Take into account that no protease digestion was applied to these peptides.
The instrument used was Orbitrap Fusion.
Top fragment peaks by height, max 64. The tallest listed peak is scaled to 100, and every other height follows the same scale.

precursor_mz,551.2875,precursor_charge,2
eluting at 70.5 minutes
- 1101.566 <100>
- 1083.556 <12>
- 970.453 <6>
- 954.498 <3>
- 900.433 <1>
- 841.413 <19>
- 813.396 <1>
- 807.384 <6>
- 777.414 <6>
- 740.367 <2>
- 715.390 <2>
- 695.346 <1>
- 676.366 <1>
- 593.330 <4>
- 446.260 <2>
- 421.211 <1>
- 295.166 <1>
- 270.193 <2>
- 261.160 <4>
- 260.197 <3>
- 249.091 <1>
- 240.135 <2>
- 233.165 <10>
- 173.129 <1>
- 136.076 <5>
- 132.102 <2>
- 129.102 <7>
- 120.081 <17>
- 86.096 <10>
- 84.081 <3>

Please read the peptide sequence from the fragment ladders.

The precursor m/z of 551.2875 at charge 2+ translates to a neutral mass of 1100.560 Da.

Reading the y ions from the C-terminus, with water plus a proton (19.018) as the start:
y1 132.102: +113.084 = L/I
y2 260.197: +128.095 = K
y? 446.260: +186.063 = a mass that would fit W, or A + D, or E + G
y? 593.330: +147.070 = F
y? 740.367: +147.037 = M(+15.99)
y? 841.413: +101.046 = T
y? 954.498: +113.085 = L/I
From the final y ion to the full peptide (MH+): 147.07 = F

The steps fix FLTM[+15.9949]F<186.063>KL, where a mass stands for residues that they leave open. L is written for L/I.

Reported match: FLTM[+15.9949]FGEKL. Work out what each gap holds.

GE weighs 186.064, for the gap of 186.063.
Peptide mass: 1100.558 Da (calculated).

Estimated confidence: 0.99
Ions assigned:
  84.081 K-NH3 immonium
  86.096 L/I immonium
  120.081 F immonium
  132.102 y1
  233.165 a2
  260.197 y2
  261.160 b2
  421.211 y7 2+
  446.260 y4
  593.330 y5
  676.366 y6-CH4SO
  740.367 y6
  777.414 y7-CH4SO
  841.413 y7
  954.498 y8
  1101.566 p